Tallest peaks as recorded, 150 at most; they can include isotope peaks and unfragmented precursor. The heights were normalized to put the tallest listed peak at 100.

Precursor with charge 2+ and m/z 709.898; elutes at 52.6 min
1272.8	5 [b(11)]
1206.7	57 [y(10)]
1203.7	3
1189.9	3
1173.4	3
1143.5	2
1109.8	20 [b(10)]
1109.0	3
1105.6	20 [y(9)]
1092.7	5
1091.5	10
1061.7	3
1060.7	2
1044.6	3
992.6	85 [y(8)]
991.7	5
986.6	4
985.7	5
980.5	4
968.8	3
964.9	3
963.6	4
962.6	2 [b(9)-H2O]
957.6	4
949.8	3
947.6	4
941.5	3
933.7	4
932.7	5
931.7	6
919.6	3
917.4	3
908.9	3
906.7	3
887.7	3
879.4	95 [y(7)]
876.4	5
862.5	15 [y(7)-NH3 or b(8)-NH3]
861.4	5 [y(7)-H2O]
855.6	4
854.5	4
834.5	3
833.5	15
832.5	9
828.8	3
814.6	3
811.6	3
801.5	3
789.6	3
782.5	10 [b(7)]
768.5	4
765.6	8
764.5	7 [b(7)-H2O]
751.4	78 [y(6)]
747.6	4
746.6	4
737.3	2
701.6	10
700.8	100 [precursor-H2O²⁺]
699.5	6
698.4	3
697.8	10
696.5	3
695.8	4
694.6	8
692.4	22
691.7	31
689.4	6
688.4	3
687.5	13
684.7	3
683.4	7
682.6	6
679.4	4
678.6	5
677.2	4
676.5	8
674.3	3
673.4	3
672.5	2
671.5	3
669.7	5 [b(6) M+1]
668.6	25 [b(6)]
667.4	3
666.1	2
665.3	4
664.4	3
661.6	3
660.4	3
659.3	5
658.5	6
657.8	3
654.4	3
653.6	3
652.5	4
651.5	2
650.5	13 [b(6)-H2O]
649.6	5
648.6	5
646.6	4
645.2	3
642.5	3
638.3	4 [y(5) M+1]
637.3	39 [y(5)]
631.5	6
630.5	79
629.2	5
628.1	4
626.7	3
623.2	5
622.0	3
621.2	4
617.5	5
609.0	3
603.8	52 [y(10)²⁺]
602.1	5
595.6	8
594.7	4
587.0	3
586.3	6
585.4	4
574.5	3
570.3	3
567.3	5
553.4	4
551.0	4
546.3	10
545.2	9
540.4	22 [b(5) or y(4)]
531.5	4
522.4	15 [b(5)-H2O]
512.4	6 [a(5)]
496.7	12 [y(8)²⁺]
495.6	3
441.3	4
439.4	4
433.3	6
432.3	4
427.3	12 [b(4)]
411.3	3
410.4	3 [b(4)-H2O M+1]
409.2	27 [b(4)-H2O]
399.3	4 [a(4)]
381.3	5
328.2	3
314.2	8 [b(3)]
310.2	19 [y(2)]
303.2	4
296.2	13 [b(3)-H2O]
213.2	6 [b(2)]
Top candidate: IVTIIQNPTQ(+0.98)YK (confidence 0.98)
PTMs: deamidation on Q10
Elemental formula: C65H107N15O20
Monoisotopic mass: 1417.7817 Da

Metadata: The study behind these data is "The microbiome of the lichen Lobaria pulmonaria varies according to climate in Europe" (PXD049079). Conditions of this sample: organism: Lobaria pulmonaria; material: lichen thallus; extract: SDS-PAGE gel band tryptic digest. The proteins were cleaved with trypsin. Mass spectrometer LTQ Orbitrap Elite, fragmentation CID. Fragment tolerance: 0.5 m/z.